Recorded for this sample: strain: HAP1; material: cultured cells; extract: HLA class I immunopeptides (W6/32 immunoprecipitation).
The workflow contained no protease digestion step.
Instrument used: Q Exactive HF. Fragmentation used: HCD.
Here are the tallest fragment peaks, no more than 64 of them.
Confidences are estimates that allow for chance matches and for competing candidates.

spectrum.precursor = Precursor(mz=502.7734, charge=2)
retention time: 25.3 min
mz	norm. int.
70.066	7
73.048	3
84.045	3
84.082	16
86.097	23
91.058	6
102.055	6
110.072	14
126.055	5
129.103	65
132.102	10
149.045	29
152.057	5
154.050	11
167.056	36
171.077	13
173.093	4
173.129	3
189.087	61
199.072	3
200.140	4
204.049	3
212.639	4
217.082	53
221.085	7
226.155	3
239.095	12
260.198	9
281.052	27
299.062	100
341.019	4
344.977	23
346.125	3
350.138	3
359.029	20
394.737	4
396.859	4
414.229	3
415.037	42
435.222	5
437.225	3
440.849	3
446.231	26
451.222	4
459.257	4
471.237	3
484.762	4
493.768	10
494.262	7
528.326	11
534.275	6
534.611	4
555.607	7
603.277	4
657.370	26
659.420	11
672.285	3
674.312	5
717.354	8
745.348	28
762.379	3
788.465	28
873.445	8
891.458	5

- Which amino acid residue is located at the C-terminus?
  L/I = leucine or isoleucine.

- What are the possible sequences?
  SEETRAAKL (99%)

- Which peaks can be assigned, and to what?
  a2 at 189.087; b2 at 217.082; y7 at 788.465; b7 at 745.348; imm. L/I at 86.097; imm. K-NH3 at 84.082; y6 at 659.420; y1 at 132.102; precursor-H2O++ at 493.768; y2 at 260.198; a7 at 717.354; b8 at 873.445; precursor-NH3++ at 494.262; imm. E at 102.055; b6 at 674.312; y7++ at 394.737; y8++ at 459.257; b5 at 603.277; b8++ at 437.225; imm. E-H2O at 84.045; b3 at 346.125; b2-H2O at 199.072

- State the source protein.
  Proline/serine-rich coiled-coil protein 1 (PSRC1, Q6PGN9), residues 212 to 220.

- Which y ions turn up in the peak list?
  y1, y2, y6, y7 and y8.